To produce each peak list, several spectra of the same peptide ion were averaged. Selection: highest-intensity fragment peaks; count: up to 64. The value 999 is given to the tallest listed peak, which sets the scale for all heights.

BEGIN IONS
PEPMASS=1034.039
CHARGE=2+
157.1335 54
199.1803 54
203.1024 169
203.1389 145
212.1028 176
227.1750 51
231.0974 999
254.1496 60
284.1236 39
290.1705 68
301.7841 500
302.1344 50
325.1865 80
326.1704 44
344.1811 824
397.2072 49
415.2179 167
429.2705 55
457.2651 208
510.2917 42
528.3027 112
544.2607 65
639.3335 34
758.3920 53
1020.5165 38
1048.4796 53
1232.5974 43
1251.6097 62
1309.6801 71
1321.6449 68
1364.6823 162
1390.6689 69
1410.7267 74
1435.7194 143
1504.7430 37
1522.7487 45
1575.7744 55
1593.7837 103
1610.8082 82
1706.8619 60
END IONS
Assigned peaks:
199.1803  internal II-CO
203.1024  a2
203.1389  y2
227.1750  internal II
231.0974  b2
284.1236  internal AET-H2O
290.1705  y3
302.1344  internal AET
326.1704  b3-H2O
344.1811  b3
415.2179  internal IAET
429.2705  a4
457.2651  b4
510.2917  b5-H2O
528.3027  b5
639.3335  b6-H2O
758.3920  b7
1309.6801  y15
1364.6823  b14
1410.7267  y16
1435.7194  b15
1504.7430  b16-H2O
1522.7487  b16
1575.7744  b17-H2O
1593.7837  b17
1610.8082  y18
1706.8619  b18
Potential peptides: {"TEIIAETGAGQHGVASALASAL": 0.99}
Monoisotopic mass: 2066.0644 Da
Bond coverage: 13 of 21
From protein: Tryptophan synthase beta chain (trpB, P0A879)

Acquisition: The sample under study is from Escherichia coli. Fragmentation used: HCD.